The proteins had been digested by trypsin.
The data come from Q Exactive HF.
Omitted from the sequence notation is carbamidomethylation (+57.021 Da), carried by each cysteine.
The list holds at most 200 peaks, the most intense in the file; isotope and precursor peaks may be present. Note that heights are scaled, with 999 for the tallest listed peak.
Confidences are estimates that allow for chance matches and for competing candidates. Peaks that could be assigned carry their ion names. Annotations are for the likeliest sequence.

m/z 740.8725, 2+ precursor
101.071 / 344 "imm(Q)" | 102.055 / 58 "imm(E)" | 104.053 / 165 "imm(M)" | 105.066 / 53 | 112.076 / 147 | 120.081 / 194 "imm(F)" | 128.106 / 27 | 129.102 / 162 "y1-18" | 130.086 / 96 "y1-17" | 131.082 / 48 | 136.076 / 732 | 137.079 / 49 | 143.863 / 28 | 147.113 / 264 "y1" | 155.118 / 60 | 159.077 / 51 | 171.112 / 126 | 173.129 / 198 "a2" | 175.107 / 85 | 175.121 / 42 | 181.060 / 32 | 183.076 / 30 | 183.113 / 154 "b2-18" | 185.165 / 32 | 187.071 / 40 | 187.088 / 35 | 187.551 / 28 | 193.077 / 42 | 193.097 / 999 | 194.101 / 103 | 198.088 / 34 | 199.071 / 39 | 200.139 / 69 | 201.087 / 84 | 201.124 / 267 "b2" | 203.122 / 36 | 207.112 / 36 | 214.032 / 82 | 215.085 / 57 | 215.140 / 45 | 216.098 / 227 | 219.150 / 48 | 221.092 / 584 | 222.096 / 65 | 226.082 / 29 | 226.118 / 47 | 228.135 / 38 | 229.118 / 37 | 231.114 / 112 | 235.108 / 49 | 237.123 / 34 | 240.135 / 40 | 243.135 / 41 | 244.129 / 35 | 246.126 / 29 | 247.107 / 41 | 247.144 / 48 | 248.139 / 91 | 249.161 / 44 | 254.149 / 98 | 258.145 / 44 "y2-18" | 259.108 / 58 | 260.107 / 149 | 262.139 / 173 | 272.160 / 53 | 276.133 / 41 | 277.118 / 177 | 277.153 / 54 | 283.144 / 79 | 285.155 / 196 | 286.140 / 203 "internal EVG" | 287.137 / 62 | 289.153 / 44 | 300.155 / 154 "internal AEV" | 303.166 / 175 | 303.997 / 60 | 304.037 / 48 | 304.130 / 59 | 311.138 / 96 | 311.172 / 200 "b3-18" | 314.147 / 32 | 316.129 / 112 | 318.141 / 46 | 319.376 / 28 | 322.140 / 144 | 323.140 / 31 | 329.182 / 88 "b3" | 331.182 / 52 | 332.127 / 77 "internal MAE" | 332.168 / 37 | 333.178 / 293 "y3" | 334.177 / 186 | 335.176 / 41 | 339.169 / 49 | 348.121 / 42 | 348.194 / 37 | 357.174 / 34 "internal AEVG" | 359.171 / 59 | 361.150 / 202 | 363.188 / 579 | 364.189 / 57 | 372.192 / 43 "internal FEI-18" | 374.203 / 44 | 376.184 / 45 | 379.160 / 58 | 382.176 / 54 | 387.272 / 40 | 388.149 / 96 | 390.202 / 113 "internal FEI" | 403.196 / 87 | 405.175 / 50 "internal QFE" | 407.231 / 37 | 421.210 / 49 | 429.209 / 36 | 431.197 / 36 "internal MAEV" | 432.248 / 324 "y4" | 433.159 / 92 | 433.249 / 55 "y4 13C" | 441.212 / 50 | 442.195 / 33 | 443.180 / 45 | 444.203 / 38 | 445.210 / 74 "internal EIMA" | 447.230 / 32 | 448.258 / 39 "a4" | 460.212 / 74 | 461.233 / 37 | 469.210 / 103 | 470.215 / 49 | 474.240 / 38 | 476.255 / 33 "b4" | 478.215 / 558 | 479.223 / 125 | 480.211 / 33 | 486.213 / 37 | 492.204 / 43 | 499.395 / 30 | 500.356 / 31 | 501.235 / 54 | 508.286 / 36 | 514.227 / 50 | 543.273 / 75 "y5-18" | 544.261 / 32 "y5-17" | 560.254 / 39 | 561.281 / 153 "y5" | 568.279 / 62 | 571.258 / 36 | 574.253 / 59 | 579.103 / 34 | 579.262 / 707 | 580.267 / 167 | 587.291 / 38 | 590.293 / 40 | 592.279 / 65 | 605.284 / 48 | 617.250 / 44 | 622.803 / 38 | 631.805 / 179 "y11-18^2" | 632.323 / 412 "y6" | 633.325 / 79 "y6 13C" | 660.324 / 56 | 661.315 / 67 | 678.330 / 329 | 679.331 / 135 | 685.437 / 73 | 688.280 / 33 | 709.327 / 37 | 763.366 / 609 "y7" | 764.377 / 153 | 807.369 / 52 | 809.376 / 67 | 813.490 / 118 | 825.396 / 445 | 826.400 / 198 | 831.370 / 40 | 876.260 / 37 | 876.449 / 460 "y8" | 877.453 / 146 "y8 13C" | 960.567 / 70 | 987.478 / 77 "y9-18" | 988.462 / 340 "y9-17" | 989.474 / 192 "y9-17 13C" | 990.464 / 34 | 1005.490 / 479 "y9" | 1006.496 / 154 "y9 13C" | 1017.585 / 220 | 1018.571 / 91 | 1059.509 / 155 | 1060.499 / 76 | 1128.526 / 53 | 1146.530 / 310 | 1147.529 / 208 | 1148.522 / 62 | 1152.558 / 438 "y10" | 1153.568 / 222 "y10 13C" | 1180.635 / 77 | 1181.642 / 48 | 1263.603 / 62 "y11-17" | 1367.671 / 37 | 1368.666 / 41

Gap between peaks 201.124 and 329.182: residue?
Between the peaks lies a gap of 128.058, matching glutamine (Q), for which the residue mass is 128.059.

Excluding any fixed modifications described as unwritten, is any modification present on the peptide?
No, none to report.

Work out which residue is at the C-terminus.
Lysine, i.e. K.

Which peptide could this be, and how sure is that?
- LSQFEIMAEVGEK 0.99

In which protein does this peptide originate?
Acriflavine resistance protein (HCBAA847_0630, A0AAI8QGE3), residues 611 to 623.

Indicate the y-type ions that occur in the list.
y1, y3, y4, y5, y6, y7, y8, y9 and y10.